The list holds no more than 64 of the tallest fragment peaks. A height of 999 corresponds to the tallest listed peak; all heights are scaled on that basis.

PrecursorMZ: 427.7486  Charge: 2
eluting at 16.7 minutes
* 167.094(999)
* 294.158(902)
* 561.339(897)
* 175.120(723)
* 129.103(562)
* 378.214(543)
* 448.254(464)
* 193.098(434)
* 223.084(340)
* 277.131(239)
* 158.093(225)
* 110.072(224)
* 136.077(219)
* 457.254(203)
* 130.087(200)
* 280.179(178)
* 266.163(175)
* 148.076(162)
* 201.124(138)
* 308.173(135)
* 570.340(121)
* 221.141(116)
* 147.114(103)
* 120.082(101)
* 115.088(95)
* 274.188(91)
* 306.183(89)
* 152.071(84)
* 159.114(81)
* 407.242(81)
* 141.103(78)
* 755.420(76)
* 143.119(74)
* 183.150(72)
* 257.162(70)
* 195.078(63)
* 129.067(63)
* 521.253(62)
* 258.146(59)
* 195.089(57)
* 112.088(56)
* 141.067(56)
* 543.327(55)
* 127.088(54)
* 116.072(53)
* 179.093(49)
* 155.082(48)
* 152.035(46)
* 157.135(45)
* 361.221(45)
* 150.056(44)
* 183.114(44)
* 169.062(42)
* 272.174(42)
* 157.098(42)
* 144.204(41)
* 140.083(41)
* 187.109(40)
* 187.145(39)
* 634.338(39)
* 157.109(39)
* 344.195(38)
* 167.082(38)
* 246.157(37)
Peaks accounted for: 175.12 -> y1; 274.19 -> y2; 361.22 -> y3; 448.25 -> y4; 561.34 -> y5; 755.42 -> y6; 378.21 -> y6^2; 294.16 -> b2; 407.24 -> b3; 157.11 -> y1-18; 158.09 -> y1-17; 257.16 -> y2-17; 344.20 -> y3-17; 543.33 -> y5-18; 266.16 -> a2; 159.11 -> internal SV-28; 183.11 -> internal IS-18; 187.11 -> internal SV; 201.12 -> internal IS; 280.18 -> internal H[Carbamidomethyl]I-28; 308.17 -> internal H[Carbamidomethyl]I; 110.07 -> immonium H; 112.09 -> immonium R-17
Match: VH[Carbamidomethyl]ISSVR (probable)
Modified residues: carbamidomethylation on H2 | Calculated mass: 853.4770 Da | Intensity explained: 50% | Protein match: Neurofilament light polypeptide (NEFL, P07196) | Residues: 24-30 | Species: Homo sapiens | Observed mass: 853.483 Da

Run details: The biological material was derived from Homo sapiens. Conditions of this sample: material: post-mortem brain sections (striatum and midbrain, pooled); extract: streptavidin bead capture of BAR-biotinylated proteins. The enzyme used for digestion was trypsin. MS/MS on Orbitrap Fusion, fragmentation by HCD.